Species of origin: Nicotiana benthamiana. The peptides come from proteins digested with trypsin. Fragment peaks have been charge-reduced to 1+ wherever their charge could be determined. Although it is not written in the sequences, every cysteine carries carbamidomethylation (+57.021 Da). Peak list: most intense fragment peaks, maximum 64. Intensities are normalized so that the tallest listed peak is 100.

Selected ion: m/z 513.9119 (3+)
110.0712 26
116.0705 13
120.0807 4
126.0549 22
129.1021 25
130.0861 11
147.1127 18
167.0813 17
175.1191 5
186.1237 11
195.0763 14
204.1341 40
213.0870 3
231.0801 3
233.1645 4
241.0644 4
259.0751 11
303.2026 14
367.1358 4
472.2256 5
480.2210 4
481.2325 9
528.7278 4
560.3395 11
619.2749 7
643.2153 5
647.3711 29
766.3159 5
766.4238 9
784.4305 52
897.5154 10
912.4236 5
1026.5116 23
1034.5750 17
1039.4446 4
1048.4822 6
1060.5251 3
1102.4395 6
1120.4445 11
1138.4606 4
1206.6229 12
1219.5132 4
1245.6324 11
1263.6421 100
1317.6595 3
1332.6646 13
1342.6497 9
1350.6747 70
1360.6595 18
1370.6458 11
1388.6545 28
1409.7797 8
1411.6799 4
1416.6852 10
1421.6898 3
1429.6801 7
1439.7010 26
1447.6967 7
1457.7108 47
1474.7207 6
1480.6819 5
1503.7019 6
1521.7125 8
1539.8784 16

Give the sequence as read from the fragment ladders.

Converting the precursor at m/z 513.9119 (3+) to neutral mass gives 1538.714 Da.

y ions read from the C-terminal end; the starting point is water plus a proton (19.018):
y1 147.1127: +128.0949 = K
y2 204.1341: +57.0214 = G
y3 303.2026: +99.0685 = V
y? 560.3395: +257.1369 = a gap consistent with E + K, or R + T
y? 647.3711: +87.0316 = S
y? 784.4305: +137.0594 = H
y? 897.5154: +113.0849 = L/I
y? 1034.5750: +137.0596 = H
y? 1206.6229: +172.0479 = a gap consistent with D + G
y? 1263.6421: +57.0192 = G
y? 1350.6747: +87.0326 = S
From: last y ion; to: whole peptide (MH+); difference: 189.05 = M(+15.99) with the terminal +42.01

b series, reading in from the N-terminus, initial value a proton (1.007):
b? 643.2153: +642.2080 = residues not identified by this step
b? 1138.4606: +495.2453 = residues not identified by this step

Given the precursor mass, the b ion at 1138.4606 and the y ion at 560.3395 break bonds that are 158.07 apart: a gap consistent with A + S, or G + T
Given the precursor mass, the b ion at 1138.4606 and the y ion at 303.2026 break bonds that are 99.07 apart: V

Result: [Acetyl]-M[Oxidation]SG[172.0479 Da]HLHS[158.07 Da]VVGK, incomplete where a mass is shown. I and L are not distinguished.

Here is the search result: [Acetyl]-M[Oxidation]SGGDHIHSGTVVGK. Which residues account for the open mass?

172.0479 = GD (calculated 172.048)
158.07 = GT (calculated 158.069)
Its calculated mass is 1538.715 Da, and the precursor gives 1538.714.

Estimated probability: 85%
Fragment matches:
- y1, 147.1127
- y2, 204.1341
- y3, 303.2026
- y6, 560.3395
- y7, 647.3711
- y8, 784.4305
- y9, 897.5154
- y10, 1034.5750
- y12, 1206.6229
- y13, 1263.6421
- y14, 1350.6747
- b6, 643.2153
- b11, 1138.4606
- y1-18, 129.1021
- y1-17, 130.0861
- y2-18, 186.1237
- y8-18, 766.4238
- y13-18, 1245.6324
- y14-18, 1332.6646
- b2-64, 213.0870
- b2-18, 259.0751
- b11-18, 1120.4445
- b12-18, 1219.5132
- int GGDH, 367.1358
- imm. H, 110.0712